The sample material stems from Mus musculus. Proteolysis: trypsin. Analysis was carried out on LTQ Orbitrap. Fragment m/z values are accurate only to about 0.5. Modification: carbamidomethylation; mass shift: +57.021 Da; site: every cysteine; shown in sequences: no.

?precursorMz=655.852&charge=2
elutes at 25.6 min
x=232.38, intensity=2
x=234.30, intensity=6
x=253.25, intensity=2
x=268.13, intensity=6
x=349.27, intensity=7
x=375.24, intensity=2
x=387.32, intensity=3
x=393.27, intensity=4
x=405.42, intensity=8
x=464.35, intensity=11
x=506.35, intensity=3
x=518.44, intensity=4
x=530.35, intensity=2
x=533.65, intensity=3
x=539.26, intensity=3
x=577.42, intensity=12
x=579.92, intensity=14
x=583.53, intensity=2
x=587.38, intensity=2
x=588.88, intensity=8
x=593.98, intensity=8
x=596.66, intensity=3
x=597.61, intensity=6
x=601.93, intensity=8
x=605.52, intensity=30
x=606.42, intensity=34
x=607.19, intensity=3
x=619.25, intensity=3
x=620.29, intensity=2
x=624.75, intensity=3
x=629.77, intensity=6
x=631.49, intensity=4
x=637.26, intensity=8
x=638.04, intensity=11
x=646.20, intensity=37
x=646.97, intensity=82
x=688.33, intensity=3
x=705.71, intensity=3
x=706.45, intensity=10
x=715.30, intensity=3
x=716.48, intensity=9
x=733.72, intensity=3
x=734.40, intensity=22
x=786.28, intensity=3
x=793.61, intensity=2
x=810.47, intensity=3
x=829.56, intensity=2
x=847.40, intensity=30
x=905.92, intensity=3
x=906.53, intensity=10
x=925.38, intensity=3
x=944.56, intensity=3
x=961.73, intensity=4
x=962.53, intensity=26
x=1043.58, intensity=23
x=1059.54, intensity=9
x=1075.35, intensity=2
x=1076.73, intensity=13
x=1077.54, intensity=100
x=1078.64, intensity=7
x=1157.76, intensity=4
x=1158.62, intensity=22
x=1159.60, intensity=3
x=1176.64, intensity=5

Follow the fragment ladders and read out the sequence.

For precursor m/z 655.852 and charge 2+: neutral mass 1309.689 Da.

Starting from water plus a proton (19.018), the y series reads from the C-terminus:
y(n) 268.13: +249.11 = unidentified residues
y(n) 518.44: +250.31 = tentatively H + L/I, or S + Y, order unknown
y(n) 605.52: +87.08 = S
y(n) 734.40: +128.88 = E
y(n) 847.40: +113.00 = L/I
y(n) 962.53: +115.13 = D
y(n) 1077.54: +115.01 = D
Step from the final y ion to the whole peptide (MH+): 233.16 = unidentified residues

b ions in order from the N-terminus, measured from a proton (1.007):
b(n) 234.30: +233.29 = unidentified residues
b(n) 349.27: +114.97 = D
b(n) 464.35: +115.08 = D
b(n) 577.42: +113.07 = L/I
b(n) 706.45: +129.03 = E
b(n) 906.53: +200.08 = tentatively A + E, or L/I + S, or T + V, order unknown
b(n) 1043.58: +137.05 = H
b(n) 1158.62: +115.04 = D
MH+ - H2O - last b ion: 134.07 = unidentified residues

The complement of y 518.44 lies 113.27 from b 906.53: L/I

Result: {233.29}DDLESLHD{134.07}, incomplete where a mass is shown. I and L are not distinguished.

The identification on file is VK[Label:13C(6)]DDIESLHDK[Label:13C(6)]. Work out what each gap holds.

VK[Label:13C(6)] accounts for the 233.29 gap (calc. 233.184).
K[Label:13C(6)] accounts for the 134.07 gap (calc. 134.115).
Its calculated mass is 1309.692 Da, and the precursor gives 1309.689.

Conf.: secure, 99%
Fragment annotation: 234.30 (b2), 268.13 (y2), 349.27 (b3), 387.32 (y3-H2O), 464.35 (b4), 518.44 (y4), 539.26 (y9 2+), 577.42 (b5), 579.92 (b10 2+), 587.38 (y5-H2O), 605.52 (y5), 606.42 (y10 2+), 646.97 (prec-H2O 2+), 688.33 (b6-H2O), 706.45 (b6), 716.48 (y6-H2O), 734.40 (y6), 829.56 (y7-H2O), 847.40 (y7), 906.53 (b8), 944.56 (y8-H2O), 962.53 (y8), 1043.58 (b9), 1059.54 (y9-H2O), 1077.54 (y9), 1078.64 (y9 isotope), 1158.62 (b10), 1159.60 (b10 isotope)